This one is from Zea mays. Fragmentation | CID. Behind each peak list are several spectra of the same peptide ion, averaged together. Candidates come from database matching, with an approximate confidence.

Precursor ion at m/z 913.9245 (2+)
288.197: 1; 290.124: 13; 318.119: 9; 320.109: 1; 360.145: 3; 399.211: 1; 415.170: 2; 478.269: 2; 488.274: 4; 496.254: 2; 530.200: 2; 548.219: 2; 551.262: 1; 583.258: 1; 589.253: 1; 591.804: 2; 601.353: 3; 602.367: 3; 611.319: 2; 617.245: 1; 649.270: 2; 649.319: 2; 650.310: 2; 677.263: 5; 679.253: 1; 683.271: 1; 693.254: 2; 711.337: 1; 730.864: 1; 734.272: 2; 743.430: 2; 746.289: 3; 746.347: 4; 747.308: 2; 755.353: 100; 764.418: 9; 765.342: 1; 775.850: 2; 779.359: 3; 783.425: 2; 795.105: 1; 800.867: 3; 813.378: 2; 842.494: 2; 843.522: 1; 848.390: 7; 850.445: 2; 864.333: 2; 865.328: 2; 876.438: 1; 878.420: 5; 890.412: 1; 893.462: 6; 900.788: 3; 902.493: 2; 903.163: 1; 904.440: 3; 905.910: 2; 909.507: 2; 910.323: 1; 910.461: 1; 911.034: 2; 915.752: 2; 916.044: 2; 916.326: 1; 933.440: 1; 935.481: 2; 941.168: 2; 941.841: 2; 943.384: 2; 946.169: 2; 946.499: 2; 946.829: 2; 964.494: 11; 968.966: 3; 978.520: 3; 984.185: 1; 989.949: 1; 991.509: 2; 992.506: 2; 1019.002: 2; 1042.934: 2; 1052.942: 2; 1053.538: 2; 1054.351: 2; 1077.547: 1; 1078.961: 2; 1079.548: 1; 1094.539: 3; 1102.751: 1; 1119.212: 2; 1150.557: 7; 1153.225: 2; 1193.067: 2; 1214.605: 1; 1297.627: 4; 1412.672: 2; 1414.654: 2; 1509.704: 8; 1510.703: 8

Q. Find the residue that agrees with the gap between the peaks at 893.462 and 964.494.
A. Gap of 71.032 observed, consistent with residue mass 71.037 for alanine (A).

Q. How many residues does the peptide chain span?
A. 15 residues.

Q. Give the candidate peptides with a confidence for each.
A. MWPDFGEAEYLEALR - 99%

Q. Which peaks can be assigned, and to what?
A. 288.197 y2, 290.124 a2, 318.119 b2, 360.145 int(PDF), 415.170 b3, 488.274 y4, 530.200 b4, 601.353 y5, 602.367 y5 isotope, 617.245 int(PDFGEA), 649.270 a5, 649.319 y11 2+, 677.263 b5, 734.272 b6, 746.347 y13-H2O 2+, 755.353 y13 2+, 764.418 y6, 848.390 y14 2+, 876.438 y7-NH3, 893.462 y7, 946.499 y8-H2O, 964.494 y8, 1150.557 y10, 1297.627 y11, 1412.672 y12, 1509.704 y13, 1510.703 y13 isotope

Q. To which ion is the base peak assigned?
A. The peak at m/z 755.353 comes from y13 2+, that is, the last 13 residues (PDFGEAEYLEALR), charge 2+.

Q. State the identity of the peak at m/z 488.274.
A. At m/z 488.274 the ion is y4, which denotes the last 4 residues (EALR), charge 1+.

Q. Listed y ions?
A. y2, y4, y5, y6, y7, y8, y10, y11, y12, y13 and y14.

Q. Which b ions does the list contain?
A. b2, b3, b4, b5 and b6.